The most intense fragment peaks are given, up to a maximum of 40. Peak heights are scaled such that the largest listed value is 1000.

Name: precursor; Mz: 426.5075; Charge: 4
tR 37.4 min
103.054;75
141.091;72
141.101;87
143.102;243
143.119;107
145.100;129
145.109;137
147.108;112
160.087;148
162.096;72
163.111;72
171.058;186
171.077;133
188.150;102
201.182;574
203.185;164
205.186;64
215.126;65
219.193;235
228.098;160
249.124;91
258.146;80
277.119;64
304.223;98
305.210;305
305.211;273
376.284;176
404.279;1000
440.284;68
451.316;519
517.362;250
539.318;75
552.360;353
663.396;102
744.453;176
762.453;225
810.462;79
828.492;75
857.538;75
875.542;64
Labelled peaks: 451.32 -> y1 +K[iTRAQ8plex], 552.36 -> y2 +T, 404.28 -> b1 +[iTRAQ8plex]-V, 517.36 -> b2 +L, 762.45 -> b5 +TSG, 875.54 -> b6 +I, 663.40 -> y3-H2O, 810.46 -> y4-H2O, 744.45 -> b5-H2O, 857.54 -> b6-H2O, 376.28 -> a1, 249.12 -> int(FE-CO), 277.12 -> int(FE), 305.21 -> whole tag
Rank 1: [iTRAQ8plex]-VLTSGIFETK[iTRAQ8plex], probability 99%
Elemental formula: C64[13C]14H131N17[15N]2O22
Theoretical neutral mass: 1702.0126 Da
Share of listed intensity explained: 49%
Bonds covered: 6 of 9
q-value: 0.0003
Protein match: Guanine nucleotide-binding protein G(s) subunit alpha isoforms XLas (Gnas, Q6R0H7)
Residues: 941-950
Precursor neutral mass: 1702.001 Da
Stretches of unproven order: T3-G5, F7-E8

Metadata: The origin of the sample is Mus musculus. The sample: material: cultured fibroblast cells; time: 24 h treatment; medium: DMEM with 10% fetal bovine serum; mixed in run: normal NIH-3T3 and Ras-transformed NIH-3T3 cells treated with vehicle (DMSO), geldanamycin, PU-H71 or pochoxime A. The protein sample was treated with trypsin for digestion. Acquisition instrument: TripleTOF 5600.